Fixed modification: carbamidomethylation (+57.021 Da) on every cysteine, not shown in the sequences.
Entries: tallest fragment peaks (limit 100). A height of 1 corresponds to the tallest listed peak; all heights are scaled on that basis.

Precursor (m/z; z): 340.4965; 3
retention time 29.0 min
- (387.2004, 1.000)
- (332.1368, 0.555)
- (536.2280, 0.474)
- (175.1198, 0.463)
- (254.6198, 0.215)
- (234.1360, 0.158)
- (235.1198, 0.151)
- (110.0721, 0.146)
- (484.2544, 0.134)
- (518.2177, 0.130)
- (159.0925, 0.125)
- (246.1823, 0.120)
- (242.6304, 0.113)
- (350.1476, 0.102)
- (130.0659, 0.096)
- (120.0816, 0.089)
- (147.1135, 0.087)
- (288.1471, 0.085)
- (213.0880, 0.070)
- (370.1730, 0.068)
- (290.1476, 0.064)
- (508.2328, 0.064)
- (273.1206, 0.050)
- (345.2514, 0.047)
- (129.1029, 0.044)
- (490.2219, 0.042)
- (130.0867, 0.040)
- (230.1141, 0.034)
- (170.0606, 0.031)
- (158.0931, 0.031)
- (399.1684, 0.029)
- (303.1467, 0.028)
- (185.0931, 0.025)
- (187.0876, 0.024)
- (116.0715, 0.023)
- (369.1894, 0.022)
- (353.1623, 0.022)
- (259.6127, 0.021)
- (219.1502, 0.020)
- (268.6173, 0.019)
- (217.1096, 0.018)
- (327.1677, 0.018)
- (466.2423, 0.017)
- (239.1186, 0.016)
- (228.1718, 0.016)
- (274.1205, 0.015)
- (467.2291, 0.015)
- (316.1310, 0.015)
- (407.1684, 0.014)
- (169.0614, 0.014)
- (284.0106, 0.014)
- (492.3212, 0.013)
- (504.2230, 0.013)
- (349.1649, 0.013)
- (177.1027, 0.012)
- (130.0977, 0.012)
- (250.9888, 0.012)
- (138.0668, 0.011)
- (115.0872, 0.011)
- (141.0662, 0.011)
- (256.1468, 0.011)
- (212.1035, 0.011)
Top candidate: HPDWPPDR
Assignment confidence: firm
Molecular formula: C46H62N14O13
Calculated monoisotopic mass: 1018.4621 Da
Bond coverage: 6 of 7
Taxon: Homo sapiens
Neutral mass: 1018.468 Da
Explained peaks:
m/z 110.07: H immonium
m/z 158.09: y(1)-NH3
m/z 159.09: W immonium
m/z 175.12: y(1)
m/z 185.09: PD-CO internal
m/z 213.09: PD internal
m/z 217.11: b(2)-H2O
m/z 235.12: b(2)
m/z 242.63: y(4)^2
m/z 259.61: b(4)-H2O^2
m/z 268.62: b(4)^2
m/z 273.12: y(2)-NH3
m/z 290.15: y(2)
m/z 332.14: b(3)-H2O
m/z 350.15: b(3)
m/z 369.19: y(3)-H2O
m/z 370.17: y(3)-NH3
m/z 387.20: y(3)
m/z 399.17: PDW internal
m/z 466.24: y(4)-H2O
m/z 467.23: y(4)-NH3
m/z 484.25: y(4)
m/z 508.23: a(4)
m/z 518.22: b(4)-H2O
m/z 536.23: b(4)

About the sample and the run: The sample derives from Homo sapiens. Proteins were digested with trypsin. The technique used to fragment the peptides was HCD.